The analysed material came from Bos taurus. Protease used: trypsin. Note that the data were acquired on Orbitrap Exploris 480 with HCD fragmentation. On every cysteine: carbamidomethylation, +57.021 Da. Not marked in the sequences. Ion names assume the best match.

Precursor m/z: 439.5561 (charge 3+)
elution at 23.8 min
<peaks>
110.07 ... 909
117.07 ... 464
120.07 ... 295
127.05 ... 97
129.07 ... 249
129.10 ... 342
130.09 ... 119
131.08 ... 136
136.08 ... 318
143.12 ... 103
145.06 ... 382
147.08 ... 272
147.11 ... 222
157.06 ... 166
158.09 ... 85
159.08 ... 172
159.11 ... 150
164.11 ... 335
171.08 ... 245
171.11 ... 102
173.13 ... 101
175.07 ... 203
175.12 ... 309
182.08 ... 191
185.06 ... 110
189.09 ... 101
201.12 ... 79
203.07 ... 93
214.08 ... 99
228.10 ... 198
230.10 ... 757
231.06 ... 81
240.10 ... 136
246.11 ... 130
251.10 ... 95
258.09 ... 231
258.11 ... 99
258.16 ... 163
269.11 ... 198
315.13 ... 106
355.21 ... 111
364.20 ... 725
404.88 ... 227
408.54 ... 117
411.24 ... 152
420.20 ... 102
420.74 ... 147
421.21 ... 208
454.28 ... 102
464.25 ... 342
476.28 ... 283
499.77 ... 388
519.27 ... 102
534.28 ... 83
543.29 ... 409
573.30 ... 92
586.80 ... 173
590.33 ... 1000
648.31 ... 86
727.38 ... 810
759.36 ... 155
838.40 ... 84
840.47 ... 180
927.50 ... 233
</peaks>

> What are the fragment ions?
590.33 y5, 110.07 H immonium, 727.38 y6, 364.20 y6++, 117.07 a2, 543.29 y10++, 499.77 y9++, 145.06 b2, 464.25 y8++, 175.12 y1, 476.28 y4, 147.08 internal-SS-CO, 171.08 internal-ST-H2O, 927.50 y8, 175.07 internal-SS, 228.10 internal-SSA-H2O, 840.47 y7, 586.80 y11++, 159.08 internal-SA, 157.06 internal-SS-H2O, 420.74 y7++, 131.08 internal-SA-CO, 246.11 internal-SSA, 189.09 internal-ST, 173.13 internal-SL-CO, 214.08 b3-H2O, 127.05 b2-H2O, 573.30 y5-NH3, 158.09 y1-NH3, 534.28 y10-H2O++, 201.12 internal-SL

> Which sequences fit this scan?
GSSSASLHNSTIR
How sure: 0.99

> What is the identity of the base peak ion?
m/z 590.33 is due to y5, that is, the last 5 residues (NSTIR), charge 1+.

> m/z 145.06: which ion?
What appears at m/z 145.06 is b2, namely the first 2 residues (GS), charge 1+.

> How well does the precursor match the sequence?
-1.2 ppm, based on a calculated m/z of 439.5566.